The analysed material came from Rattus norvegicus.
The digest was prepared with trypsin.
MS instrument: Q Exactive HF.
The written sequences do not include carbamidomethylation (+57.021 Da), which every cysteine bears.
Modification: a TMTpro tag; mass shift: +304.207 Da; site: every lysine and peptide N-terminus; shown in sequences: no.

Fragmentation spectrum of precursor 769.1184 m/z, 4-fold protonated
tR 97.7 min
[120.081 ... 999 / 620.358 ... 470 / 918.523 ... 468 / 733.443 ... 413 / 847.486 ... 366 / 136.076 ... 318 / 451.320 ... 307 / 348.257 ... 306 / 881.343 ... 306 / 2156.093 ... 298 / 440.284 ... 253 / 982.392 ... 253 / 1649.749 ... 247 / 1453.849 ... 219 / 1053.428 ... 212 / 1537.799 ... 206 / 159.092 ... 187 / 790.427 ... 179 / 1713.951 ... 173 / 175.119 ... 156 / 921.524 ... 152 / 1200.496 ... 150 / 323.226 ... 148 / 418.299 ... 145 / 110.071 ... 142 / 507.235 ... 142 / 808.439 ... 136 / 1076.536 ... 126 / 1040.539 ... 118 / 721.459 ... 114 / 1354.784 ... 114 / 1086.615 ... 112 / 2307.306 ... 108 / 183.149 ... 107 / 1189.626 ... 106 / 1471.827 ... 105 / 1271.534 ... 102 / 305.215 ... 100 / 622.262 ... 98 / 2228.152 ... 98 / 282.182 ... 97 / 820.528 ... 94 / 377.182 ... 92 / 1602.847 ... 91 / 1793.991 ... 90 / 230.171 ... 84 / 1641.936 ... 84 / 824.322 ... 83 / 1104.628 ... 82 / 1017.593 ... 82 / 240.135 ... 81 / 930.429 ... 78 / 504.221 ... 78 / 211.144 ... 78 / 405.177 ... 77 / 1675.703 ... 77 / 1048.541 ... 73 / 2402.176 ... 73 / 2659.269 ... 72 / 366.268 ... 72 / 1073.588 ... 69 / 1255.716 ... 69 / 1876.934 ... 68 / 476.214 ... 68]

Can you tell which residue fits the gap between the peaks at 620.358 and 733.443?
A residue mass of 113.084, that of leucine or isoleucine (L/I), matches the observed gap of 113.085.

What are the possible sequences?
ISDINAVSFFPSGYAFATGSDDATCR [almost certain, 99%]

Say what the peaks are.
175.119 -> y1, 507.235 -> y4, 622.262 -> y5, 824.322 -> y7, 881.343 -> y8, 982.392 -> y9, 1053.428 -> y10, 1200.496 -> y11, 1271.534 -> y12, 1675.703 -> y16, 418.299 -> b1, 620.358 -> b3, 733.443 -> b4, 847.486 -> b5, 918.523 -> b6, 1017.593 -> b7, 1104.628 -> b8, 1086.615 -> b8-H2O, 377.182 -> FATG internal, 405.177 -> PSGY internal, 476.214 -> PSGYA internal, 120.081 -> imm(F), 136.076 -> imm(Y), 305.215 -> intact tag

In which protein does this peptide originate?
Guanine nucleotide-binding protein subunit beta-4 (Gnb4, O35353), residues 226 to 251.

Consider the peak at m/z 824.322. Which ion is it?
What appears at m/z 824.322 is y7, namely the last 7 residues (SDDATCR), charge 1+.

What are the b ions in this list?
b1, b3, b4, b5, b6, b7 and b8.

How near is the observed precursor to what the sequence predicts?
Compared with the calculated m/z (769.1188), the error amounts to -0.5 ppm.